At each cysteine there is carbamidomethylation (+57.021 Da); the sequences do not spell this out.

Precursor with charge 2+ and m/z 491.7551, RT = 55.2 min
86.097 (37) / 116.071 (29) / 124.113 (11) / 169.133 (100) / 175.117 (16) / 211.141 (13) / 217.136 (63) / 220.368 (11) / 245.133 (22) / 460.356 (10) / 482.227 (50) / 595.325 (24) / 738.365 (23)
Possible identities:
1. MIIGETYR | 45%
2. MILGETYR | 45%
Labelled peaks, taking the likeliest candidate: 86.097 immonium L/I; 175.117 y1+; 217.136 a2+; 245.133 b2+; 738.365 y6+

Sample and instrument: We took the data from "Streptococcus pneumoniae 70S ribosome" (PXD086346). Sample: Streptococcus pneumoniae TIGR4. The sample: strain: TIGR4; material: purified 70S ribosome; genotype: wild type; extract: in-gel trypsin digest, three gel slices. The peptides result from digestion with trypsin. Run on Q Exactive HF.